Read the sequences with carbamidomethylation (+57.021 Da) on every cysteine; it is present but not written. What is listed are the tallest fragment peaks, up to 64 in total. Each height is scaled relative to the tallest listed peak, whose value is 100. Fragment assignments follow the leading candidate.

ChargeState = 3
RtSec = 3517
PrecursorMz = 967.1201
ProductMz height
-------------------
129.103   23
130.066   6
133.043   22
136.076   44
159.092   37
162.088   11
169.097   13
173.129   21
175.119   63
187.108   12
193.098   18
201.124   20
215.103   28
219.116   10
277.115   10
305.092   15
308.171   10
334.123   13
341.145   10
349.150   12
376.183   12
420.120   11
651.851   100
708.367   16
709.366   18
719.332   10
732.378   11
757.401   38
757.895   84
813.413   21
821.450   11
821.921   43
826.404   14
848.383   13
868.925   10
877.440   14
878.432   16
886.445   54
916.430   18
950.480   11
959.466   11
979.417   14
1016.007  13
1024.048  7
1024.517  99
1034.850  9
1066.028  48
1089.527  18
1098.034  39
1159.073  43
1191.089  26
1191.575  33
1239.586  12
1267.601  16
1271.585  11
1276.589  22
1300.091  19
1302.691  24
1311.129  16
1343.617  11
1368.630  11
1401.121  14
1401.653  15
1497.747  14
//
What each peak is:
  175.119 y1+ +R
  1302.691 y10+
  651.851 y10++
  709.366 y11++ +N(deam)
  757.895 y12++ +P
  821.921 y13++ +Q
  886.445 y14++ +E
  1024.517 y16++ +LY
  1098.034 y17++ +M(ox)
  215.103 b2+ +VD
  1497.747 y12-NH3+
  813.413 y13-NH3++
  877.440 y14-H2O++
  959.466 y15-NH3++
  1016.007 y16-NH3++
  1066.028 y17-CH4SO++
  1089.527 y17-NH3++
  341.145 b4-H2O+
  187.108 a2+
  305.092 int SGC
  334.123 int WM(ox)
  420.120 int DSGC
  133.043 imm C(cam)
  136.076 imm Y
  159.092 imm W
Likeliest peptide: VDSGCWM(ox)LYEQPN(deam)YSGLQYFLRR
Assignment confidence: good, 85%
Modifications: oxidation on M7 and deamidation on N13
Elemental formula: C130H187N33O39S2
Mass error: +9.6 ppm
Explained intensity: 58%

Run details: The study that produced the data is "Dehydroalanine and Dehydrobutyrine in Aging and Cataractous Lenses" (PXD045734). The specimen is from Homo sapiens. Recorded for this sample: material: lens fiber cells; extract: urea-soluble fraction; lens region: inner nucleus. The protease here was trypsin. Mass spectrometer Q Exactive, fragmentation HCD.